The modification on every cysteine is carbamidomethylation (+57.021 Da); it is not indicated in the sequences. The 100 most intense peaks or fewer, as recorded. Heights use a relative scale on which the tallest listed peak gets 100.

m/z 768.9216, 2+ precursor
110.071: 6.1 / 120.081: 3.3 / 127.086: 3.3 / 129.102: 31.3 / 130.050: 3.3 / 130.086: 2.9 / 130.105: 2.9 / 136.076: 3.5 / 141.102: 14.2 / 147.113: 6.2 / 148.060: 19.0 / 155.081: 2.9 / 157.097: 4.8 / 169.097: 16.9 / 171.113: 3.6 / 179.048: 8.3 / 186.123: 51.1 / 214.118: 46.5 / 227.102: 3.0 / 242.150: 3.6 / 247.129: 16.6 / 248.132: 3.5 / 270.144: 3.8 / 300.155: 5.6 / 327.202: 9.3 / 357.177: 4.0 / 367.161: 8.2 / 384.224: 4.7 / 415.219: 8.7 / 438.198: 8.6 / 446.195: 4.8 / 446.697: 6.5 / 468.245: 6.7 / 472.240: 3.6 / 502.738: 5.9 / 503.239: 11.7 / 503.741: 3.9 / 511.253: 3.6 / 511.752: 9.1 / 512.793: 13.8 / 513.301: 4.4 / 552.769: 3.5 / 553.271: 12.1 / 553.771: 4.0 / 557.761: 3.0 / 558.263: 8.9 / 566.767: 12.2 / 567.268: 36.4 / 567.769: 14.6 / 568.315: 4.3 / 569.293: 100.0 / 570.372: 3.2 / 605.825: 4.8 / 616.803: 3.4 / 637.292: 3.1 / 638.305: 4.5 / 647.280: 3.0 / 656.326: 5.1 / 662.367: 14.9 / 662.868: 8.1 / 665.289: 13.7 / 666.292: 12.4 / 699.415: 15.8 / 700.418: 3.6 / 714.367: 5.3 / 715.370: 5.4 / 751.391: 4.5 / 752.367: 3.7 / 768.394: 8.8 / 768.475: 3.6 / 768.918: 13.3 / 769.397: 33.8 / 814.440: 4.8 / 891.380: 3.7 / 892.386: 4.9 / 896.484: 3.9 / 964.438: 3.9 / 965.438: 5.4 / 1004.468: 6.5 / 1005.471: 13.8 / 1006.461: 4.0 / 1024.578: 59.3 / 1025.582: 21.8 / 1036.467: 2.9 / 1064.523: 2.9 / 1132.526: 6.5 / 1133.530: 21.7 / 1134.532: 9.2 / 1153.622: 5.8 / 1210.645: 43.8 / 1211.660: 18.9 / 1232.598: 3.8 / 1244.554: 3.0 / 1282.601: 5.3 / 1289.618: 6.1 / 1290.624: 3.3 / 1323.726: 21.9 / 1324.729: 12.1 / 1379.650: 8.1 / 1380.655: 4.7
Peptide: NVIGEPIDERGPIK
Est. probability: 99%
Chemical formula: C67H113N19O22
Calculated mass: 1535.8308 Da
Precursor mass error: -1.4 ppm
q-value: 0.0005
Protein match: ATP synthase F(1) complex catalytic subunit beta, mitochondrial (ATP5F1B, P00829)
Residues: 146-159
Neutral mass: 1535.829 Da
Specificity: one end was not made by the enzyme
Order not shown by the fragments: N1-V2, P6-I7, R10-I13
Fragment matches: 1024.578 is y9, 186.123 is a2, 214.118 is b2, 1210.645 is y11, 129.102 is y1-H2O, 1323.726 is y12, 1025.582 is y9+i, 699.415 is y6, 662.367 is y12²⁺, 512.793 is y9²⁺, 768.918 is parent²⁺, 1324.729 is y12+i, 327.202 is b3, 662.868 is y12²⁺+i, 147.113 is y1, 1153.622 is y10, 300.155 is IGE internal, 605.825 is y11²⁺, 814.440 is y7, 384.224 is b4, 700.418 is y6+i, 570.372 is y5, 130.086 is y1-NH3, 130.105 is y1-H2O+i

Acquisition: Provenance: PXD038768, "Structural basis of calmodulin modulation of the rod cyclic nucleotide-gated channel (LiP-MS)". The sample under study is from Bos taurus. Conditions of this sample: material: rod outer segment membranes. The digesting enzyme was trypsin. Mass spectrometer: Orbitrap Exploris 480. Fragmentation method: HCD.